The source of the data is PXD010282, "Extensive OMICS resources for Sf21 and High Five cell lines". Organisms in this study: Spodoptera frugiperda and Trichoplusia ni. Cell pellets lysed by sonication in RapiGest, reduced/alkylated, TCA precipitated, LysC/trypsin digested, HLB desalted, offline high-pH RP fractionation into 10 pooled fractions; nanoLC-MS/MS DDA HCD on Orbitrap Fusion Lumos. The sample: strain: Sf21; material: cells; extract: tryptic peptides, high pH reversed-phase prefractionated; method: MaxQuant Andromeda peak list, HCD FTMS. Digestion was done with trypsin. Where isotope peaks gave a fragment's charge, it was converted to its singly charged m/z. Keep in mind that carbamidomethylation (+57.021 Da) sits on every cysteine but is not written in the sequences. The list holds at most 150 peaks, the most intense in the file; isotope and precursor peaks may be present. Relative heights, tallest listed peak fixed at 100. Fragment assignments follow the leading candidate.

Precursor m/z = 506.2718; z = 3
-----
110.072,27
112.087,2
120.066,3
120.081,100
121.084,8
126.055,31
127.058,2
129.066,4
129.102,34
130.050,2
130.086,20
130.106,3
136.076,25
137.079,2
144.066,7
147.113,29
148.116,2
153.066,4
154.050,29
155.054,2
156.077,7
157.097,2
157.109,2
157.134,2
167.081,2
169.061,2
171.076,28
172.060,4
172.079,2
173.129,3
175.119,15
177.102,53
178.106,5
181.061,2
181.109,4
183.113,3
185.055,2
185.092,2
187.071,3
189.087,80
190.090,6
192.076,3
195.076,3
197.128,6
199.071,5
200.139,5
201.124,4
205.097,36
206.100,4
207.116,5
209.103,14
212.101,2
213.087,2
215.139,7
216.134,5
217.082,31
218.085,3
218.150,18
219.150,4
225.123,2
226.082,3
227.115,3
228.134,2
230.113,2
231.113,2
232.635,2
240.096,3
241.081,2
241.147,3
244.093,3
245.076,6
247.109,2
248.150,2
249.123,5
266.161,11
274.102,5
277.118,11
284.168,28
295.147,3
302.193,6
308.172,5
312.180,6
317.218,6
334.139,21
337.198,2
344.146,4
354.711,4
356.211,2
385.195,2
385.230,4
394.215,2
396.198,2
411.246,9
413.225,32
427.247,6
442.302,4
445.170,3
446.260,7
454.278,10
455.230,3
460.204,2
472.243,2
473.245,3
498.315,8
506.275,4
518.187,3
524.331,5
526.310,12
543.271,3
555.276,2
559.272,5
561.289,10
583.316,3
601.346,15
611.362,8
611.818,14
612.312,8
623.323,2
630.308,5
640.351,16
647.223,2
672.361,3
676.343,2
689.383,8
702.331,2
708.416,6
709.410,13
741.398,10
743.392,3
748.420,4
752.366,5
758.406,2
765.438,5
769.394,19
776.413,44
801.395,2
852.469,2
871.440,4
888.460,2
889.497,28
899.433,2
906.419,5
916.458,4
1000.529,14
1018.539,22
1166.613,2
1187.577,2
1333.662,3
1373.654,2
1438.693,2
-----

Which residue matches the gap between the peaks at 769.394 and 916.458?
The step is 147.064; phenylalanine (F) has residue mass 147.068 and matches it.

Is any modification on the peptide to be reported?
No, nothing to report.

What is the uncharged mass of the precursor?
Using (m/z − 1.00728) × 3, the mass is 1515.794 Da.

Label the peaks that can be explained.
147.113 is y1; 284.168 is y2; 454.278 is y4; 601.346 is y5; 748.420 is y6; 413.225 is b3; 207.116 is b3^2+; 526.310 is b4; 640.351 is b5; 769.394 is b6; 385.195 is b6^2+; 916.458 is b7; 129.102 is y1-H2O; 130.086 is y1-NH3; 266.161 is y2-H2O; 337.198 is y3-H2O; 396.198 is b3-NH3; 623.323 is b5-NH3; 752.366 is b6-NH3; 899.433 is b7-NH3; 385.230 is a3; 498.315 is a4; 741.398 is a6; 506.275 is precursor^3+; 308.172 is internal-VAH; 394.215 is internal-FFV; 110.072 is imm(H); 112.087 is imm(R-NH3); 120.081 is imm(F); 121.084 is imm(F) isotope; 130.106 is y1-H2O isotope; 148.116 is y1 isotope

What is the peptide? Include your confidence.
RQQLNEFFVAHK
Estimated probability: 0.99

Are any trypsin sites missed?
The enzyme failed to cut after R1, giving a count of 1.

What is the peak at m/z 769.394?
The signal at m/z 769.394 is annotated b6: the first 6 residues (RQQLNE), charge 1+.

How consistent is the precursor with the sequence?
A theoretical m/z of 506.2722 puts the error at -0.7 ppm.